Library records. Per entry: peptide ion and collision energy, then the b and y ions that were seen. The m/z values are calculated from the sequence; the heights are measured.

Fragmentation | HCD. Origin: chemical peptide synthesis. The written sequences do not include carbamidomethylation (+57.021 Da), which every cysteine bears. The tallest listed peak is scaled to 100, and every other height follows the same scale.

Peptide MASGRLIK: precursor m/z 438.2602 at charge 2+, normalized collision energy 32
147.113[47] = y1
203.085[20] = b2
260.197[6] = y2
337.221[6] = y6++
372.740[17] = y7++
503.239[7] = b5
586.404[12] = y5
673.436[100] = y6
729.408[13] = b7
744.473[92] = y7

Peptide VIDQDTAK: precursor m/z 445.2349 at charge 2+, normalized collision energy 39
147.113[100] = y1
218.150[24] = y2
319.198[25] = y3
434.225[19] = y4
562.283[6] = y5
677.310[28] = y6
790.394[9] = y7

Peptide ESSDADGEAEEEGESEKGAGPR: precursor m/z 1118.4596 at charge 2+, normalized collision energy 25
272.172[12] = y2
329.193[16] = y3
457.252[32] = y5
585.347[21] = y6
605.205[19] = b6
791.269[12] = b8
801.421[27] = y8
816.361[100] = y16++
909.393[56] = y18++
987.485[46] = y10
991.349[14] = b10
1116.528[21] = y11
1245.571[43] = y12
1374.613[31] = y13
1445.650[31] = y14

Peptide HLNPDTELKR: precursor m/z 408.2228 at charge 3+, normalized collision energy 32
152.111[1] = y2++
175.119[44] = y1
208.653[11] = y3++
231.627[1] = b4++
251.150[47] = b2
273.174[2] = y4++
289.140[3] = b5++
303.214[29] = y2
323.698[22] = y5++
339.664[2] = b6++
365.193[100] = b3
381.211[1] = y6++
416.298[67] = y3
429.738[29] = y7++
460.727[2] = b8++
462.246[2] = b4
486.759[4] = y8++
543.301[1] = y9++
545.341[38] = y4
577.273[25] = b5
646.388[53] = y5
678.321[4] = b6
761.415[15] = y6
807.363[4] = b7
858.468[14] = y7
972.511[1] = y8

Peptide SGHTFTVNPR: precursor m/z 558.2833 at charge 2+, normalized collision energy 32
145.061[1] = b2
175.119[5] = y1
272.172[13] = y2
282.120[43] = b3
383.167[21] = b4
386.215[9] = y3
485.283[12] = y4
486.257[35] = y8++
514.767[5] = y9++
530.236[4] = b5
586.331[34] = y5
631.283[2] = b6
730.352[1] = b7
733.399[76] = y6
834.447[100] = y7
971.506[1] = y8

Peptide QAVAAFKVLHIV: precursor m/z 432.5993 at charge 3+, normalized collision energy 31
118.086[12] = y1
200.103[16] = b2
231.170[71] = y2
299.171[10] = b3
354.742[22] = y6++
368.229[64] = y3
428.276[41] = y7++
463.795[43] = y8++
481.313[37] = y4
499.313[100] = y9++
533.314[3] = b10++
548.847[18] = y10++
580.382[49] = y5
584.366[2] = y11++
588.314[2] = b6
589.856[3] = b11++
708.477[43] = y6
855.545[20] = y7
926.582[13] = y8
928.561[2] = b9
997.619[9] = y9

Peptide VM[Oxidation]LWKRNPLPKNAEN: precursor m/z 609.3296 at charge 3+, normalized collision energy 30
133.061[68] = y1
247.111[52] = b2
262.103[8] = y2
360.195[24] = b3
441.738[3] = y8++
472.760[19] = b7++
521.287[6] = b8++
576.810[8] = y10++
577.829[58] = b9++
640.857[17] = y11++
672.331[100] = y6
690.403[8] = b11++
733.897[33] = y12++
747.424[7] = b12++
782.943[21] = b13++
790.439[60] = y13++
847.464[33] = b14++
863.956[13] = y14++
882.468[10] = y8
944.513[4] = b7
1154.650[7] = b9

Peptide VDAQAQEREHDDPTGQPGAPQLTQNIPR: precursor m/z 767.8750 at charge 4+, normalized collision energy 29
175.119[4] = y1
272.172[28] = y2
364.706[2] = y6++
385.256[4] = y3
421.248[1] = y7++
485.277[1] = y8++
499.299[9] = y4
533.804[100] = y9++
550.577[3] = b15+++
569.322[3] = y10++
593.263[5] = b16+++
625.614[1] = b17+++
627.357[10] = y5
644.621[3] = b18+++
646.359[13] = y12++
668.300[2] = b19+++
697.800[7] = b12++
728.405[32] = y6
781.032[2] = b22+++
796.850[4] = b14++
825.361[11] = b15++
841.489[24] = y7
889.390[61] = b16++
895.415[2] = b25+++
966.428[18] = b18++
969.548[9] = y8
1001.946[47] = b19++
1066.600[38] = y9
1114.502[4] = b21++
1164.539[2] = b10
1194.659[2] = y11
1279.566[3] = b11
1291.712[3] = y12
1394.593[6] = b12

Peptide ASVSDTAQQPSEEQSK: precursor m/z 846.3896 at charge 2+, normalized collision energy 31
147.113[3] = y1
159.076[4] = b2
234.145[6] = y2
258.145[1] = b3
345.177[7] = b4
362.203[6] = y3
460.204[4] = b5
491.246[10] = y4
561.251[7] = b6
620.289[4] = y5
632.289[5] = b7
707.321[4] = y6
760.347[4] = b8
804.373[100] = y7
888.406[7] = b9
932.432[13] = y8
1060.491[15] = y9
1131.528[19] = y10
1232.575[12] = y11
1347.602[9] = y12
1434.634[12] = y13